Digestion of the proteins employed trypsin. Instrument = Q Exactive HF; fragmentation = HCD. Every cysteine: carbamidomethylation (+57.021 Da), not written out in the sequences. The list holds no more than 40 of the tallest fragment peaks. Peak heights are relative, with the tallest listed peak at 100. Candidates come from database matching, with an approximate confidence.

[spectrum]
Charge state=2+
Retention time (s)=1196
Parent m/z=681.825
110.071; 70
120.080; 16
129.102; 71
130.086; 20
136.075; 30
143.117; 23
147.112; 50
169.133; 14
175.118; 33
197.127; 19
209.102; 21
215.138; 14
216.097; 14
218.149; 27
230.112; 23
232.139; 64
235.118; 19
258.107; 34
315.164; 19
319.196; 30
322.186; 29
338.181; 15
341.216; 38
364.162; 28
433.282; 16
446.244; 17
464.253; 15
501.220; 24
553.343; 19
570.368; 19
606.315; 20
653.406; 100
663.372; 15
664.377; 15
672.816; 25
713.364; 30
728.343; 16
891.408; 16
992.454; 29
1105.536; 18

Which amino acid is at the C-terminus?
Lysine (K)

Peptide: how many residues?
It has 11 residues.

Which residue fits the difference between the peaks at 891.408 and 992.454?
Delta = 101.046; match: threonine (T) (residue mass 101.048).

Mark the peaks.
* 110.071 = imm(H)
* 129.102 = y1-H2O+
* 130.086 = y1-NH3+
* 136.075 = imm(Y)
* 147.112 = y1+
* 230.112 = a2+
* 258.107 = b2+
* 364.162 = y3+
* 501.220 = y4+
* 672.816 = precursor-H2O++
* 728.343 = y6+
* 891.408 = y7+
* 992.454 = y8+
* 1105.536 = y9+

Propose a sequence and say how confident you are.
- QEITYNLHGCK [confident]

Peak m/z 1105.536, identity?
You are looking at y9+ at m/z 1105.536, which corresponds to the last 9 residues (ITYNLHGCK), charge 1+.

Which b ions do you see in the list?
b2.